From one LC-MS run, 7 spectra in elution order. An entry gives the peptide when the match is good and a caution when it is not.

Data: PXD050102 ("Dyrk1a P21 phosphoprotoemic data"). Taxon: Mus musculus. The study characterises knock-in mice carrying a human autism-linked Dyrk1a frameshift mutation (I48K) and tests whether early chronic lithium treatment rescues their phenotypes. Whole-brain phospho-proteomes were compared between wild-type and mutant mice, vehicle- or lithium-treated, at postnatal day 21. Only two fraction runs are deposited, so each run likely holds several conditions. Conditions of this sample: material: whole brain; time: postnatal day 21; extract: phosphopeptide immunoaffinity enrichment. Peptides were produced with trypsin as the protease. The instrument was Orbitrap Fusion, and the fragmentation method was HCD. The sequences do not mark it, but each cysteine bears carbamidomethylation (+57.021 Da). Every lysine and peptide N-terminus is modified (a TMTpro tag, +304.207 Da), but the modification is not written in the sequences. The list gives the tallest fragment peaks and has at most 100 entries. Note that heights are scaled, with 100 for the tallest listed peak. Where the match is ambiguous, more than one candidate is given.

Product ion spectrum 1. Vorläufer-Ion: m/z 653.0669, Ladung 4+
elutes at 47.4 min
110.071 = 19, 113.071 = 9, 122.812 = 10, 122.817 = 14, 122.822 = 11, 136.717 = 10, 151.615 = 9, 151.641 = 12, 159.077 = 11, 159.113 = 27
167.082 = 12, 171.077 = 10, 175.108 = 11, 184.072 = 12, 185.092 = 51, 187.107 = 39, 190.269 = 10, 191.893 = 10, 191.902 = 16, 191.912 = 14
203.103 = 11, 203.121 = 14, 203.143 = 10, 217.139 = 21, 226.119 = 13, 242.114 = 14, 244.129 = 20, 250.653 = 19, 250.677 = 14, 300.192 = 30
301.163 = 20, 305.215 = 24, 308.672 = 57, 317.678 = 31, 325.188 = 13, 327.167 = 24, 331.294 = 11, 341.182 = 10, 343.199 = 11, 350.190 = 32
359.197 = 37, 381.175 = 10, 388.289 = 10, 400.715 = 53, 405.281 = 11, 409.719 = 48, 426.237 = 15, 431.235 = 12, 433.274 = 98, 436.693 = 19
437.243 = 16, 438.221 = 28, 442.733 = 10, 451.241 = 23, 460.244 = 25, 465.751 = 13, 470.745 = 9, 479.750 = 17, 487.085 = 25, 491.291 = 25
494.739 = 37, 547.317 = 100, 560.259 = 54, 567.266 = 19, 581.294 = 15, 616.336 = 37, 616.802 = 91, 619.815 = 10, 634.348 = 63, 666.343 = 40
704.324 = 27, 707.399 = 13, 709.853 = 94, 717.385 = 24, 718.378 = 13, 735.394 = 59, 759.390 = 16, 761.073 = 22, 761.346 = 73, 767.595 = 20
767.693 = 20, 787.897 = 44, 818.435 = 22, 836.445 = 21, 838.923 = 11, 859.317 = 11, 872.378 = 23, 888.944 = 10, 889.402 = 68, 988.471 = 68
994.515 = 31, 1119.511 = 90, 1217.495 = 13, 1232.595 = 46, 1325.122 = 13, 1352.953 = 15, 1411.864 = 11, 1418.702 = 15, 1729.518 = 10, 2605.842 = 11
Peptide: QNSTTTGVSVIMVQGHEHGS(+79.97)R
Posterior probability: 99%
Chemical formula: C98[13C]7H175N32[15N]2O39PS
Precursor error: -0.2 ppm
Explained intensity: 60%
Peak annotations: b2 at 547.317, b1 at 433.274, y13-H3PO4++ at 709.853, y11-H3PO4++ at 616.802, y10-H3PO4 at 1119.511, y7-H3PO4 at 761.346, y8-H3PO4 at 889.402, b3 at 634.348, b4 at 735.394, y10-H3PO4++ at 560.259, int(TT-H2O) at 185.092, y11-H3PO4 at 1232.595, y15-H3PO4++ at 787.897, y12-H3PO4++ at 666.343, int(VS) at 187.107, b3-H2O at 616.336, y9-H3PO4++ at 494.739, b7 at 994.515, int(SVI) at 300.192, y4-H3PO4 at 438.221, int(VS-CO) at 159.113, y6-H3PO4 at 704.324, b4-H2O at 717.385, cleaved tag at 305.215, b5-H2O at 818.435, b5 at 836.445, y3-H3PO4 at 301.163, int(GVS) at 244.129, immonium H at 110.071, y5-H3PO4 at 567.266, y14-H3PO4++ at 759.390, y13-H3PO4 at 1418.702, int(GVS-H2O) at 226.119, a4 at 707.399, y10 at 1217.495, int(SVIM) at 431.235, int(TT) at 203.103, int(TT-CO) at 175.108, y7 at 859.317, int(TG) at 159.077, int(GVSV) at 343.199, a1 at 405.281, y17-H3PO4++ at 888.944, y7-H3PO4++ at 381.175

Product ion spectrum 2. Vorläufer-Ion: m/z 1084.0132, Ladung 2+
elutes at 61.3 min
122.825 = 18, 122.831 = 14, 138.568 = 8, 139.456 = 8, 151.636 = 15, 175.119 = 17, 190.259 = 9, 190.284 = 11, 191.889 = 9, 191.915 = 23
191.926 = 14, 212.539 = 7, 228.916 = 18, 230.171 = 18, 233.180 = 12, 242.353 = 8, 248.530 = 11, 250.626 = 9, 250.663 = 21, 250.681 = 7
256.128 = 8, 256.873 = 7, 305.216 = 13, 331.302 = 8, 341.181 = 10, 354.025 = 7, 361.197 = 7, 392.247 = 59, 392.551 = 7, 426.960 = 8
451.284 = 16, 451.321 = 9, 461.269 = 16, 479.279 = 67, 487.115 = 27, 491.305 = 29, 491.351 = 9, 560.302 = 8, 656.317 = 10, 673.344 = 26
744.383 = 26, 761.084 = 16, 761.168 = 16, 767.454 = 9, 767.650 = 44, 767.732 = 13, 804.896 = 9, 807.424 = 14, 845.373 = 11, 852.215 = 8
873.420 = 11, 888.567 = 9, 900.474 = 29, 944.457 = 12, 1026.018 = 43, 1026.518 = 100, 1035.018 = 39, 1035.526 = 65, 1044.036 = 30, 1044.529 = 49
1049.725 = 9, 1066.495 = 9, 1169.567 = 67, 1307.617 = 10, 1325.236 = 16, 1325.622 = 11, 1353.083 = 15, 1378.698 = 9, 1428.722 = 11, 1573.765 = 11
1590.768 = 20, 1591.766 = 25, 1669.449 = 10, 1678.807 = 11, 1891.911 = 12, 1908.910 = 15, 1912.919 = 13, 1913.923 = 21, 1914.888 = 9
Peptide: SSPPASS(+79.97)PQAEAPTGGWR
Posterior probability: 70%
Alternative assignments: SSPPAS(+79.97)SPQAEAPTGGWR, probability 30%
Peak annotations (best match): y11 at 1169.567, b2 at 479.279, prec-H3PO4++ 13C at 1035.526, b1 at 392.247, prec-H3PO4++ at 1035.018, b7-H3PO4 at 900.474, y7 at 744.383, y6 at 673.344, y16-H3PO4 13C at 1591.766, y16-H3PO4 at 1590.768, y1 at 175.119, a2 at 451.284, b2-H2O at 461.269, cleaved tag at 305.216, y9 at 944.457, y13-H3PO4 at 1325.622, y8 at 873.420, y6-NH3 at 656.317, int(PAS) at 256.128, y2 at 361.197

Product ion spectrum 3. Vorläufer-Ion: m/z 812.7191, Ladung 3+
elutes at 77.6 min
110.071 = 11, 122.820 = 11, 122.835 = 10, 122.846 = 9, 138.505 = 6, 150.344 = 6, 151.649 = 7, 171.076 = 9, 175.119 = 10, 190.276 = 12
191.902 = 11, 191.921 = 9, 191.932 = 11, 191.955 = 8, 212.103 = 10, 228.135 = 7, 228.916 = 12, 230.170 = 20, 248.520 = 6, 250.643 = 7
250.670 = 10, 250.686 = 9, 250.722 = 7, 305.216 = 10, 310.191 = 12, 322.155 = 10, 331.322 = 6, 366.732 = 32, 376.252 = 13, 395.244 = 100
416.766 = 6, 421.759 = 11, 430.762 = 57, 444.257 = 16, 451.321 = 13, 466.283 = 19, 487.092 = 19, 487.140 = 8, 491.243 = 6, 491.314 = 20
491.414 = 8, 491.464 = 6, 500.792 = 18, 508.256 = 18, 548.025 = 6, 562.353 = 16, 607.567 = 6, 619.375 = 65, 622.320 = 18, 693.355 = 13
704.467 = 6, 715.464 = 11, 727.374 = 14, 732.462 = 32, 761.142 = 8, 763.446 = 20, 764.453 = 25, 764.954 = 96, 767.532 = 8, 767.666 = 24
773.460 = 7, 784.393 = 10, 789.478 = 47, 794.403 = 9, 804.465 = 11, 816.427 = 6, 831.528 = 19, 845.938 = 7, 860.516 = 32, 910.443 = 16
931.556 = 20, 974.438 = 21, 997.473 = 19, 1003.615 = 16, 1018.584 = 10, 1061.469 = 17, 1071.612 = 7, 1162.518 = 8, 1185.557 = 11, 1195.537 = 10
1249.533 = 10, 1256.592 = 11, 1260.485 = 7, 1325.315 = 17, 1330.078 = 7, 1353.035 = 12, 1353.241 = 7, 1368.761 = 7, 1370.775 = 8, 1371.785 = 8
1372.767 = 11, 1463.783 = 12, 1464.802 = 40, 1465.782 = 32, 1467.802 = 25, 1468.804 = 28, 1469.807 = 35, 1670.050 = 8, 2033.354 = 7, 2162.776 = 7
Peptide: SGLGLGAASASTSGS(+79.97)GPADSVM(+15.99)R
Posterior probability: 90%
Alternative assignments: SGLGLGAASASTS(+79.97)GSGPADSVM(+15.99)R, probability 5%
Chemical formula: C89[13C]7H164N27[15N]2O40PS
Precursor error: +1.2 ppm
Explained intensity: 24%
Peak annotations (best match): b4 at 619.375, b6 at 789.478, b7 at 860.516, b5 at 732.462, y10-H3PO4 at 974.438, b8 at 931.556, y4 at 508.256, y11-H3PO4 at 1061.469, y4-CH4SO at 444.257, b3 at 562.353, y7-CH4SO at 727.374, y8-CH4SO at 784.393, y1 at 175.119, cleaved tag at 305.216, y2 at 322.155, b9 at 1018.584, y12-H3PO4 at 1162.518, b10-H2O at 1071.612, int(GLG) at 228.135, y12 at 1260.485, a5 at 704.467

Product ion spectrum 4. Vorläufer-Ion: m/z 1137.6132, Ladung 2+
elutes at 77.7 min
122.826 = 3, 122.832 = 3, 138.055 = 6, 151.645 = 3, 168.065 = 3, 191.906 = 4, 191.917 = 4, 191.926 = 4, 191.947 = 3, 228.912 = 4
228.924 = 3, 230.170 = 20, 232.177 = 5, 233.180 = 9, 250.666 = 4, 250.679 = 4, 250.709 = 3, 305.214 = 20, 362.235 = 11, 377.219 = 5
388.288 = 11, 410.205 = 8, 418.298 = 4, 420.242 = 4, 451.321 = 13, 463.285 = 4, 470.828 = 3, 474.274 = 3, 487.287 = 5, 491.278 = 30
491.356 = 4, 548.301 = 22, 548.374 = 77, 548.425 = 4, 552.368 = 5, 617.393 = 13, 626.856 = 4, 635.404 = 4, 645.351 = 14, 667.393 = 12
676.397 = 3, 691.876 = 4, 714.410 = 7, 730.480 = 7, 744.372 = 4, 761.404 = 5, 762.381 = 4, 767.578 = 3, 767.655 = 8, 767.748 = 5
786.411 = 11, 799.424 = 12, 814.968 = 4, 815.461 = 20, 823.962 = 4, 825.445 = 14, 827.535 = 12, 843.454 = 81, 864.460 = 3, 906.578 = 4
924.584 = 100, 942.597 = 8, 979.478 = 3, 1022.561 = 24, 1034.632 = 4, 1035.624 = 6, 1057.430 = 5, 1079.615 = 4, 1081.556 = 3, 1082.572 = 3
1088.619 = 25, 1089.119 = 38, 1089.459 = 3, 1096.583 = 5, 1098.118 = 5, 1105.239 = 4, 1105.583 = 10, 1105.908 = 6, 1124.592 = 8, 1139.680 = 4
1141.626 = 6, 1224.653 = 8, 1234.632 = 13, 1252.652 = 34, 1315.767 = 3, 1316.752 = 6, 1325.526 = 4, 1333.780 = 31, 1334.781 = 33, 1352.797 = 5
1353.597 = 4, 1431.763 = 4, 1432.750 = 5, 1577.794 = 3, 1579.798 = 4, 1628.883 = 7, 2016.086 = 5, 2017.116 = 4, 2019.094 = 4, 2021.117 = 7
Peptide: GEGPPTPPSQPPLS(+79.97)PK
Posterior probability: 99%
Chemical formula: C87[13C]14H163N20[15N]4O32P
Precursor error: +7.2 ppm
Explained intensity: 66%
Peak annotations: y6-H3PO4 at 924.584, b6 at 843.454, y2 at 548.374, prec-H3PO4++ 13C at 1089.119, b10 at 1252.652, y10-H3PO4 13C at 1334.781, y10-H3PO4 at 1333.780, b2 at 491.278, prec-H3PO4++ at 1088.619, y6 at 1022.561, b3 at 548.301, a6 at 815.461, cleaved tag at 305.214, b6-H2O at 825.445, b4 at 645.351, y3-H3PO4 at 617.393, y1 at 451.321, b10-H2O at 1234.632, y5-H3PO4 at 827.535, y10-H3PO4++ at 667.393, b1 at 362.235, int(PPSQ) at 410.205, b9 at 1124.592, a10 at 1224.653, y4-H3PO4 at 730.480, y8-H3PO4 at 1139.680, y13-H3PO4++ at 814.968, y10 at 1431.763, a2 at 463.285

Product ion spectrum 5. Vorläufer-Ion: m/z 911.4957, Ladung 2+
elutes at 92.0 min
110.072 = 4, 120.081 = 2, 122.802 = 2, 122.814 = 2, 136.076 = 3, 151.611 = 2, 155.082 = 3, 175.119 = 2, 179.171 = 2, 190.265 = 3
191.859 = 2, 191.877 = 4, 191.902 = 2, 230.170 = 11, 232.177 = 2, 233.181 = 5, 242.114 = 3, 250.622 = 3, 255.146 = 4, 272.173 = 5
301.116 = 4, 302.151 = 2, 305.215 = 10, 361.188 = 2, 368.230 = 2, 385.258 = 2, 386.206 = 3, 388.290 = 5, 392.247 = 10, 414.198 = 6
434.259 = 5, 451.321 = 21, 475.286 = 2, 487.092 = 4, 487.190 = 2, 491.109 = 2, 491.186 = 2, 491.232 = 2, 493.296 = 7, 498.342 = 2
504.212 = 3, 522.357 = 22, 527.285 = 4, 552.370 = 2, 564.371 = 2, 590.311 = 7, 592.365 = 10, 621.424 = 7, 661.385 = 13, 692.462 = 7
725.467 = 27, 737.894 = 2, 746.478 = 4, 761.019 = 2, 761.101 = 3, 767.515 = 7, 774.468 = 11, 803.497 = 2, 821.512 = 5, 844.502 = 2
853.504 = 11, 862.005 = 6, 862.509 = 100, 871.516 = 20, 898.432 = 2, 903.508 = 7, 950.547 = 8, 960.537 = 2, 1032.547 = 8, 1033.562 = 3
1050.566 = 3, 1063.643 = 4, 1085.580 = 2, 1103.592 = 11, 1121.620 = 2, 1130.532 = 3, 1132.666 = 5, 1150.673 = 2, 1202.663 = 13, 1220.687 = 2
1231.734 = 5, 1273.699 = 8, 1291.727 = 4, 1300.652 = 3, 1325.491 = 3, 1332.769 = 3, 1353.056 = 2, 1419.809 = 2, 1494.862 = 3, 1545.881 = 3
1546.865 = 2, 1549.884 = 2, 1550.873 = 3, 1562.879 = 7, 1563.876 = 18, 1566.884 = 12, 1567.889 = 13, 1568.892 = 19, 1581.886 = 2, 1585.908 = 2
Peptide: STVS(+79.97)IEEAVAK
Posterior probability: 99%
Chemical formula: C64[13C]14H135N14[15N]4O28P
Precursor error: -0.7 ppm
Explained intensity: 49%
Peak annotations: prec-H3PO4++ at 862.509, y2 at 522.357, y1 at 451.321, b9-H3PO4 at 1202.663, b4-H3PO4 at 661.385, b5-H3PO4 at 774.468, b8-H3PO4 at 1103.592, b1 at 392.247, b3 at 592.365, cleaved tag at 305.215, y6 at 950.547, b7-H3PO4 at 1032.547, b10-H3PO4 at 1273.699, y3 at 621.424, y4 at 692.462, b2 at 493.296, b6-H3PO4 at 903.508, y5 at 821.512, y8-H3PO4 at 1132.666, y9-H3PO4 at 1231.734, y7 at 1063.643, b7 at 1130.532, b9 at 1300.652, y10-H3PO4 at 1332.769, a3 at 564.371, y5-H2O at 803.497, b2-H2O at 475.286

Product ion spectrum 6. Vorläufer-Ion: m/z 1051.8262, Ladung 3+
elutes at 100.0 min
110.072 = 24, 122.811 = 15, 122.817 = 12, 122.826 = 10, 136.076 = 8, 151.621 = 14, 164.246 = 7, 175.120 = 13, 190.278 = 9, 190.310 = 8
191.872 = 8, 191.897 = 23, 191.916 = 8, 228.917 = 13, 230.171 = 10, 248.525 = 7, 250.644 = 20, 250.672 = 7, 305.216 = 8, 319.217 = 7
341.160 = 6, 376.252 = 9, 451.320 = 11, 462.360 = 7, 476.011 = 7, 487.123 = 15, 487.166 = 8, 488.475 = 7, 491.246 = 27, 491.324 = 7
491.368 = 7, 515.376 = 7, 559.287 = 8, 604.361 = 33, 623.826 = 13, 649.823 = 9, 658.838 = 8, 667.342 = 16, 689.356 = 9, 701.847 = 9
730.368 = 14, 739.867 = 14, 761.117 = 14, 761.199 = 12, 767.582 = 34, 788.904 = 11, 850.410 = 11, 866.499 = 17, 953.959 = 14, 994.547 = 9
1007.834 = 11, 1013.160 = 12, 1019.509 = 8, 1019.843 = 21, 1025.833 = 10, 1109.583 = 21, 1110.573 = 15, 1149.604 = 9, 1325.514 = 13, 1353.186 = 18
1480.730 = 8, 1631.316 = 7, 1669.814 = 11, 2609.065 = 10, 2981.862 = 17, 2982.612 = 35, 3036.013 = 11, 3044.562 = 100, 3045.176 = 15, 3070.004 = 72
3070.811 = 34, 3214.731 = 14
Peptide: ALDYVQDHSSGVSNEVSIYQS(+79.97)SIDR
Posterior probability: 60%
Alternative assignments: ALDYVQDHSSGVSNEVSIYQSS(+79.97)IDR, probability 40%
Peak annotations (best match): b3 at 604.361, immonium H at 110.072, b7 at 1109.583, b5 at 866.499, b9++ at 667.342, b11-H2O++ at 730.368, b15++ at 953.959, b8++ at 623.826, y1 at 175.120, y7-H3PO4 at 850.410, b12++ at 788.904, b6 at 994.547, b10-H2O++ at 701.847, b1 at 376.252, y10-H3PO4 at 1149.604, immonium Y at 136.076, cleaved tag at 305.216, y5-H3PO4 at 559.287

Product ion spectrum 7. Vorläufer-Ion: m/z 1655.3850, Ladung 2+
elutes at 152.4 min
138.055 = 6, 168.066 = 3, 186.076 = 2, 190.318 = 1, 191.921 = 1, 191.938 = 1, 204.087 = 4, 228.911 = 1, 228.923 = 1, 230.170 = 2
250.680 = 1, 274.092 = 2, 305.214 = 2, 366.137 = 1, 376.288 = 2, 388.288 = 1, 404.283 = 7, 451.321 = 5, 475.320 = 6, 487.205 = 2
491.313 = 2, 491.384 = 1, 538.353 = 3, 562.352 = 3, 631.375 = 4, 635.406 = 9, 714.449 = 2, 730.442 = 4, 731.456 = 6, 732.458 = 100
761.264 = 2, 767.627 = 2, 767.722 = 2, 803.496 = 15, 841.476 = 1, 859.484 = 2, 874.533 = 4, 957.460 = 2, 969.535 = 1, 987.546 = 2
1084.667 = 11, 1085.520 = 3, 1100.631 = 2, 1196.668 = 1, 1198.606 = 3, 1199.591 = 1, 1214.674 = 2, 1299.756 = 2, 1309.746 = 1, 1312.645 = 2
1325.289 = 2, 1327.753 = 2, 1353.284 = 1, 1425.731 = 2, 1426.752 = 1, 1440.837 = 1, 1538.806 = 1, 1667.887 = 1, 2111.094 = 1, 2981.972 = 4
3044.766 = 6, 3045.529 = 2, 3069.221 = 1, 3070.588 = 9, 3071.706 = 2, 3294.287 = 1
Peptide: VASS(+79.97)VEQLNIIEDEVSQPLAAPPSK
Posterior probability: 98%
Chemical formula: C130[13C]14H240N31[15N]4O50P
Precursor error: +4.6 ppm
Explained intensity: 71%
Peak annotations: y4 at 732.458, y5 at 803.496, y8 at 1084.667, y3 at 635.406, b1 at 404.283, b2 at 475.320, y1 at 451.321, y6 at 874.533, b5-H3PO4 at 730.442, b4-H3PO4 at 631.375, y2 at 538.353, b7 at 1085.520, b3 at 562.352, b8 at 1198.606, b6-H3PO4 at 859.484, cleaved tag at 305.214, b9-H3PO4 at 1214.674, y4-H2O at 714.449, b6 at 957.460, y10 at 1299.756, int(IEDE) at 487.205, a1 at 376.288, b7-H3PO4 at 987.546, b9 at 1312.645, b10 at 1425.731, b8-H3PO4 at 1100.631, b10-H3PO4 at 1327.753, b11-H3PO4 at 1440.837, b11 at 1538.806